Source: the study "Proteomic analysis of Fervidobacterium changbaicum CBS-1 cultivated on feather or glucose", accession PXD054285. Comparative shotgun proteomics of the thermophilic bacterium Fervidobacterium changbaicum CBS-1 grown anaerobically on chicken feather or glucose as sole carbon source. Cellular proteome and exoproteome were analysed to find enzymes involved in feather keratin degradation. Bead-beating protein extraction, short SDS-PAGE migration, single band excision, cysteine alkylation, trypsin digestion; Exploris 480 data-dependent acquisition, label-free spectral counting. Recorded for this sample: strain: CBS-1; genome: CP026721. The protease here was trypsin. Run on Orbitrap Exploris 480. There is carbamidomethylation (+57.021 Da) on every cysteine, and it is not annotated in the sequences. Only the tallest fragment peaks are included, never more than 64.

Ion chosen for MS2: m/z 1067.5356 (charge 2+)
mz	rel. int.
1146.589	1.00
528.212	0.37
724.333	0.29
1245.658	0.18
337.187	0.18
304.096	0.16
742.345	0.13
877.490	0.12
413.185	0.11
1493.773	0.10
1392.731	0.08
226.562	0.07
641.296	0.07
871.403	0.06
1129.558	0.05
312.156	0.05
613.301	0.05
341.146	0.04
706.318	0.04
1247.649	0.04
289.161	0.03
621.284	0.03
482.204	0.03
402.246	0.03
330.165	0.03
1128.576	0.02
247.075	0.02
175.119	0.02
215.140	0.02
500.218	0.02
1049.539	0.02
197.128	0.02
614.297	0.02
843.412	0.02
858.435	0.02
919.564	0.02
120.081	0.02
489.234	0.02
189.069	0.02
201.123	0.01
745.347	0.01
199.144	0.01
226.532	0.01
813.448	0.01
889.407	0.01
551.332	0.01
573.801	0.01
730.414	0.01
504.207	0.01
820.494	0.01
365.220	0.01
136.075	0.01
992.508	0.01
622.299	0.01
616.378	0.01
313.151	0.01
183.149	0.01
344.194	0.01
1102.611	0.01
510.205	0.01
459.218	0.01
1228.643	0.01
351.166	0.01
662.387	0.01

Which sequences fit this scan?
(pyro)-QLGMDITFVPGDFNTLINR
Estimated confidence: 99%

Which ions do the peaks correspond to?
immonium F 120.081, y(1) 175.119, internal GM 189.069, a(2) 197.128, internal IT 215.140, internal MD 247.075, y(2) 289.161, internal GMD 304.096, internal DIT-H2O 312.156, internal DIT 330.165, internal FVP 344.194, y(3) 402.246, b(4) 413.185, a(5) 500.218, b(5)-H2O 510.205, b(5) 528.212, y(10)++ 573.801, a(6) 613.301, y(5) 616.378, b(6) 641.296, b(7)-H2O 724.333, y(6) 730.414, b(7) 742.345, b(8)-H2O 871.403, y(7) 877.490, b(8) 889.407, y(8) 992.508, y(9) 1049.539, y(10)-H2O 1128.576, y(10)-NH3 1129.558, y(10) 1146.589, y(11) 1245.658, y(12) 1392.731, y(13) 1493.773

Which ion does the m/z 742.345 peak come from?
Ion: b(7). m/z: 742.345. Corresponds to the first 7 residues (QLGMDIT), charge 1+.

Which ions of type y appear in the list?
y1, y2, y3, y5, y6, y7, y8, y9, y10, y11, y12 and y13.